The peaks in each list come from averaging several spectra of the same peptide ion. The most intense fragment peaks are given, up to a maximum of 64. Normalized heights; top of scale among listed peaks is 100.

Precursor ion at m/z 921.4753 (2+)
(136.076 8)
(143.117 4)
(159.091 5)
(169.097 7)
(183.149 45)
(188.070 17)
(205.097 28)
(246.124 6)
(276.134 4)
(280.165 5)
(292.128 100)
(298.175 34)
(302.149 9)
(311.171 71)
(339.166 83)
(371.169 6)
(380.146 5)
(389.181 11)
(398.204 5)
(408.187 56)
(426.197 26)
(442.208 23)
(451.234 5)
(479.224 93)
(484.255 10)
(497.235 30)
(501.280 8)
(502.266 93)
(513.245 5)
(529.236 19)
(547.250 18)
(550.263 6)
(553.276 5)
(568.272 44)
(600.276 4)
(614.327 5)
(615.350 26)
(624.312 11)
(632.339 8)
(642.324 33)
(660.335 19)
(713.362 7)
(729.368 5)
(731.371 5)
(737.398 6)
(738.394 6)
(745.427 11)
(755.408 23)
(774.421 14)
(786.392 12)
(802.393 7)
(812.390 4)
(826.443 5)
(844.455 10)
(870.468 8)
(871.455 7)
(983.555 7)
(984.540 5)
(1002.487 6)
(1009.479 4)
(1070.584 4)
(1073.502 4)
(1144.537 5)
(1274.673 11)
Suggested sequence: Q[Gln->pyro-Glu]GAVSAAPFGSASILPISW - 99%
Chemical formula: C86H128N20O25 | Theoretical neutral mass: 1840.9359 Da | Intensity explained: 66% | Protein: Glycine dehydrogenase (decarboxylating) (gcvP, P33195) | Protein positions: 749-767 | Taxon: Escherichia coli
Interpreted peaks: [(159.091, "imm(W)"), (169.097, "AP internal"), (205.097, "y1"), (280.165, "PIS-18 internal"), (292.128, "y2"), (298.175, "PIS internal"), (302.149, "PFG internal"), (311.171, "a4"), (339.166, "b4"), (389.181, "PFGS internal"), (398.204, "a5"), (408.187, "b5-18"), (426.197, "b5"), (479.224, "b6-18"), (484.255, "y4-18"), (497.235, "b6"), (502.266, "y4"), (547.250, "PFGSAS internal"), (550.263, "b7-18"), (568.272, "b7"), (615.350, "y5"), (812.390, "b9"), (1009.479, "b12-18"), (1274.673, "y12")]

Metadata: Sample organism: Escherichia coli. Fragmentation = HCD.